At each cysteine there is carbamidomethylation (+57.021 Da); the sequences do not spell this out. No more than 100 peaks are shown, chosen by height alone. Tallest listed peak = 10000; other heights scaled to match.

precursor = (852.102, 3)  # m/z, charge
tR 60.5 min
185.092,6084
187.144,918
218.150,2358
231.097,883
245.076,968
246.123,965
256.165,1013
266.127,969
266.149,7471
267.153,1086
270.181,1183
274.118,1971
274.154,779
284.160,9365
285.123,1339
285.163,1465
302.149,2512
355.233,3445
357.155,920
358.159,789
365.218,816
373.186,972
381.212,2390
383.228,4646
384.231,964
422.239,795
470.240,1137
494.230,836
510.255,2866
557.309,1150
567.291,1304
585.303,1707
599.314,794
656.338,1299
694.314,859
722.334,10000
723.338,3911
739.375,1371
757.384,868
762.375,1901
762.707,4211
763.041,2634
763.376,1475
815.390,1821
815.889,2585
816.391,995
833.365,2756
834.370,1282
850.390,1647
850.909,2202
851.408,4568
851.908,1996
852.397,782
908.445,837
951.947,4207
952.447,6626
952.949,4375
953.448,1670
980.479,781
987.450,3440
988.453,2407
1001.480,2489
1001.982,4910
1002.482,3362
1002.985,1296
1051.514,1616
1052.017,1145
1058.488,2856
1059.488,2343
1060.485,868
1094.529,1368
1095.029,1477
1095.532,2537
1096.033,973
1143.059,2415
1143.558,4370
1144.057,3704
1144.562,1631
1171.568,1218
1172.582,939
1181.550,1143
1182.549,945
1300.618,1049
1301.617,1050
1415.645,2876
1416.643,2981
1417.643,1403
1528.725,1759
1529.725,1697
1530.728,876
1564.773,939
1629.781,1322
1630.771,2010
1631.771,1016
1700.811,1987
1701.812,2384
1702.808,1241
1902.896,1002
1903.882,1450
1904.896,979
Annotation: y6 (722.334) | internal-PSV (284.160) | internal-PSV-H2O (266.149) | y16²⁺ 13C (952.447) | y17²⁺ 13C (1001.982) | internal-PSVV (383.228) | y16²⁺ 13C2 (952.949) | y20²⁺ 13C (1143.558) | y20³⁺ 13C (762.707) | y16²⁺ (951.947) | y6 13C (723.338) | y20²⁺ 13C2 (1144.057) | y8 (987.450) | y17²⁺ 13C2 (1002.482) | y12 13C (1416.643) | y12 (1415.645) | y4 (510.255) | y9 (1058.488) | y7-NH3 (833.365) | y20³⁺ 13C2 (763.041) | y14²⁺ 13C (815.889) | y19²⁺ 13C2 (1095.532) | y17²⁺ (1001.480) | y20²⁺ (1143.059) | y8 13C (988.453) | y3 (381.212) | y15 13C (1701.812) | y2 (218.150) | y9 13C (1059.488) | y14 13C (1630.771) | y15 (1700.811) | y20³⁺ (762.375) | y14²⁺ (815.390) | y13 (1528.725) | internal-PSVVW[Oxidation] (585.303) | y13 13C (1529.725) | y16²⁺ 13C3 (953.448) | y7 (850.390) | y20²⁺ 13C3 (1144.562) | y19²⁺ 13C (1095.029) | y20³⁺ 13C3 (763.376) | internal-PSV 13C (285.163) | y12 13C2 (1417.643) | y19²⁺ (1094.529) | y14 (1629.781) | internal-PSVVW[Oxidation]A (656.338) | y17²⁺ 13C3 (1002.985) | y7-NH3 13C (834.370) | y15 13C2 (1702.808) | y10 (1171.568) | b3 (270.181) | internal-PSV-H2O 13C (267.153) | y11 13C (1301.617) | y11 (1300.618) | y14 13C2 (1631.771) | y16 (1902.896) | y14²⁺ 13C2 (816.391) | y19²⁺ 13C3 (1096.033) | internal-VW[Oxidation]A (373.186) | internal-PSVV 13C (384.231) | y13 13C2 (1530.728) | y9 13C2 (1060.485) | y8²⁺ (494.230) | internal-IDE (358.159)
Plausible peptides:
1. VGIPSVVW[Oxidation]ATIDELAHQPDEYAK | 0.90
PTMs: oxidation on W8; Calculated mass: 2553.2751 Da; Explained intensity: 75%; Cleavages seen: 17 of 22; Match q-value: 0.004; Protein: Succinyl-diaminopimelate desuccinylase (COPRO5265_0246, B5Y767); Position in protein: 365-387; Protein's organism: Coprothermobacter proteolyticus; Residues the ladder does not order: V1-I3, S5-V6, P18-D19, A22-K23

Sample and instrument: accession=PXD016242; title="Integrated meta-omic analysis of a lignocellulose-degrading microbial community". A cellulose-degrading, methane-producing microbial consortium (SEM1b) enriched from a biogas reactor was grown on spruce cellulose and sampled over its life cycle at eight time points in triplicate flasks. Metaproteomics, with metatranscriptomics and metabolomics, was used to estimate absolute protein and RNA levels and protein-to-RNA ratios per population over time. Experimental condition: organism: SEM1b microbial consortium (Ruminiclostridium thermocellum, Coprothermobacter proteolyticus, Methanothermobacter thermautotrophicus and others); material: cells from culture; medium: spruce cellulose medium; time: 13 h. The protease used was trypsin. Instrument used: Q Exactive. Fragmentation used: HCD.